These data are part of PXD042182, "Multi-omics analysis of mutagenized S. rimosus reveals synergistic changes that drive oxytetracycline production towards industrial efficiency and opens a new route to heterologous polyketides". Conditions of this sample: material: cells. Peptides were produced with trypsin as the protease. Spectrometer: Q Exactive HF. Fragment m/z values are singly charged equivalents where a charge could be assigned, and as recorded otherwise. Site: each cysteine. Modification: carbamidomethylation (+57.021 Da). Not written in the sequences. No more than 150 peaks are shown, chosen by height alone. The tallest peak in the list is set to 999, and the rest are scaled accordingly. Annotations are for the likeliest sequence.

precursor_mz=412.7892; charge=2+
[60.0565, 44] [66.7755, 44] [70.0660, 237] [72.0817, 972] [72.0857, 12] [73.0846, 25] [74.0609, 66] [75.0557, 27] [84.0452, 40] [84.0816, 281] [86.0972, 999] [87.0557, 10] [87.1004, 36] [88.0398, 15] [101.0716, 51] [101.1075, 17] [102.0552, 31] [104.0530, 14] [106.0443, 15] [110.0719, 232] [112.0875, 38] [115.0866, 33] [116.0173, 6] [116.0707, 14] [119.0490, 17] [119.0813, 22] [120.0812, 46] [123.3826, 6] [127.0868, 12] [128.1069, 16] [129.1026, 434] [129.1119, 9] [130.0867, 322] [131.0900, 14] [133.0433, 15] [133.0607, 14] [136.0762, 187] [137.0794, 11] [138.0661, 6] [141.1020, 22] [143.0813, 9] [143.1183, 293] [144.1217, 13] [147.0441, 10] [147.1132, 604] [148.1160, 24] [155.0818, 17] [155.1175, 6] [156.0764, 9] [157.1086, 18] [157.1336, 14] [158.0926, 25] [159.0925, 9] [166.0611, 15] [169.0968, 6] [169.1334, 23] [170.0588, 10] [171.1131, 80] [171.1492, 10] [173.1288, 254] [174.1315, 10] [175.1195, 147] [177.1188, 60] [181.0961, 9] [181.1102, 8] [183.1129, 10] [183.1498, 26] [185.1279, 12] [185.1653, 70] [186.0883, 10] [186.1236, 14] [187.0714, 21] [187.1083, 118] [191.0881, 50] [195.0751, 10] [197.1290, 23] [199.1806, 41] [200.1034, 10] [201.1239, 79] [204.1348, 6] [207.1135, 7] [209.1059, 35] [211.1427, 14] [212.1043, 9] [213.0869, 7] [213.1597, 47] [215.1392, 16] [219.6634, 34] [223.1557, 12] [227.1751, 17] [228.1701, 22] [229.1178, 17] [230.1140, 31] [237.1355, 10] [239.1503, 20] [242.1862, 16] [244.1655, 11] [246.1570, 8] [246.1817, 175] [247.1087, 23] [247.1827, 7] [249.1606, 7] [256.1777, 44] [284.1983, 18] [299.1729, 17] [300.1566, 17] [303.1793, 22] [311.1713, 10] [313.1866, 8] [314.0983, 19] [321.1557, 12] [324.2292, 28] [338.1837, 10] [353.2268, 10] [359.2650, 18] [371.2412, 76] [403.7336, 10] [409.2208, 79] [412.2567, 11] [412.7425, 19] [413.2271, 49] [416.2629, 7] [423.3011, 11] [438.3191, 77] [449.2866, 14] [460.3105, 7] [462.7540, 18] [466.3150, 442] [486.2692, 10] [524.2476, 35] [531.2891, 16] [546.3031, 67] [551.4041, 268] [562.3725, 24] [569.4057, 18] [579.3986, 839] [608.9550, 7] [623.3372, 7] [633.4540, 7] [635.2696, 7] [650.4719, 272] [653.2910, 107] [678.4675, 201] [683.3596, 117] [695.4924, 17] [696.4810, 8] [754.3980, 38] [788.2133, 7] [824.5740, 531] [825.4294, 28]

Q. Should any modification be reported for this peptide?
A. No, none to report.

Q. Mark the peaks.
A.
* 70.0660 = imm. P
* 72.0817 = imm. V
* 73.0846 = imm. V isotope
* 84.0816 = imm. K-NH3
* 86.0972 = imm. L/I
* 87.1004 = imm. L/I isotope
* 101.1075 = imm. K
* 112.0875 = imm. R-NH3
* 129.1026 = y1-H2O
* 129.1119 = a1
* 130.0867 = y1-NH3
* 131.0900 = y1-NH3 isotope
* 147.1132 = y1
* 148.1160 = y1 isotope
* 169.1334 = int VP-CO
* 183.1498 = int PL-CO
* 185.1653 = int LV-CO
* 197.1290 = int VP
* 199.1806 = int LL-CO
* 211.1427 = int PL
* 213.1597 = int LV
* 227.1751 = int LL
* 228.1701 = y2-H2O
* 239.1503 = b2-NH3
* 246.1817 = y2
* 247.1827 = y2 isotope
* 256.1777 = b2
* 324.2292 = int PLL
* 353.2268 = b3
* 359.2650 = y3
* 438.3191 = a4
* 449.2866 = b4-NH3
* 466.3150 = b4
* 551.4041 = a5
* 562.3725 = b5-NH3
* 569.4057 = y5
* 579.3986 = b5
* 650.4719 = a6
* 678.4675 = b6
* 824.5740 = p

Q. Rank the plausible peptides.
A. {"RVPLLVK": "85%"}

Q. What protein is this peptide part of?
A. Dihydroorotate dehydrogenase (quinone) (pyrD, A0ABY3ZBJ7), residues 216 to 222.

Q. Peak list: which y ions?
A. y1, y2, y3 and y5.

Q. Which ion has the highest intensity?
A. At m/z 86.0972 the ion is imm. L/I, which denotes the immonium ion of leucine or isoleucine.